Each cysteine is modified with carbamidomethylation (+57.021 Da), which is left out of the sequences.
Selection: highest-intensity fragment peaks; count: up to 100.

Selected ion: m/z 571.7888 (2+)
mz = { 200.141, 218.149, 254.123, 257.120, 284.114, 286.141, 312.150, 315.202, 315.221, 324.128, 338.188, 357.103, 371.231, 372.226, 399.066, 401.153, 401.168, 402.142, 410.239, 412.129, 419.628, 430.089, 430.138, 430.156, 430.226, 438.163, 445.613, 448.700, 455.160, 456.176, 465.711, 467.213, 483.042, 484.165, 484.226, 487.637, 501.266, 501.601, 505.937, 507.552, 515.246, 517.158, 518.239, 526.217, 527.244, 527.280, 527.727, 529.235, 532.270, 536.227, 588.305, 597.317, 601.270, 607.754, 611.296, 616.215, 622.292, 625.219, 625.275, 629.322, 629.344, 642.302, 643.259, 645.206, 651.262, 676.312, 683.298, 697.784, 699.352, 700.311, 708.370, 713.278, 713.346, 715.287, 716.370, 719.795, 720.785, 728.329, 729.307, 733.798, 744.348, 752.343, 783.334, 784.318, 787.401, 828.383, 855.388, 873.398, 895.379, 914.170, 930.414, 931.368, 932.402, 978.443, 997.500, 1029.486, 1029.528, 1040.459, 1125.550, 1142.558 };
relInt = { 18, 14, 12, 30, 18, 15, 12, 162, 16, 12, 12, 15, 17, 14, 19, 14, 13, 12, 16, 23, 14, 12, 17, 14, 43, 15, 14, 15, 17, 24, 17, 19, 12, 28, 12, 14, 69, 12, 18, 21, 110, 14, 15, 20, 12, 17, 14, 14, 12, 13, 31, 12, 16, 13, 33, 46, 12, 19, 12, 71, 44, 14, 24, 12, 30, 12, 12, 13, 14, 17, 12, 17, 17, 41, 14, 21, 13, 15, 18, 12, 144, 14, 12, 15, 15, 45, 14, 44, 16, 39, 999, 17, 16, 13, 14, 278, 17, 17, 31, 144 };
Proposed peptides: {"IVGEDQADPAK": "99%"}
Modifications: none | Monoisotopic mass: 1141.5615 Da | Mass error: +1.3 ppm | Matched intensity: 58% | From protein: Transcription elongation factor GreB (greB, A0A0H3C8P2) | Position in protein: 115-125 | Measured neutral mass: 1141.563 Da | Residues whose order the peaks leave open: A10-K11
Fragment assignments:
| m/z | ion |
|---|---|
| 930.41 | y9 |
| 1029.49 | y10 |
| 315.20 | y3 |
| 744.35 | y7 |
| 515.25 | y10 2+ |
| 629.32 | y6 |
| 501.27 | y5 |
| 828.38 | b8 |
| 873.40 | y8 |
| 430.23 | y4 |
| 200.14 | y2-H2O |
| 465.71 | y9 2+ |
| 713.35 | b7 |
| 286.14 | internal VGE |
| 218.15 | y2 |
| 855.39 | y8-H2O |
| 430.16 | internal GEDQ |
| 642.30 | b6 |
| 401.17 | internal VGED |
| 978.44 | b10-H2O |
| 625.28 | b6-NH3 |

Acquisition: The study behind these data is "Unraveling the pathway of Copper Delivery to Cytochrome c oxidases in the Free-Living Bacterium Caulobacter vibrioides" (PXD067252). The sample material stems from Caulobacter vibrioides NA1000. Washed cell pellets lysed by pressure disruption with 0.01% SDS; FASP with DTT/iodoacetamide and overnight trypsin digestion; nanoElute C18 25 cm nano-LC coupled to timsTOF Pro, DDA-PASEF, Mascot search. Conditions of this sample: strain: NA1000; material: whole cells. Enzymatic digestion was performed using trypsin. Data were collected on timsTOF Pro.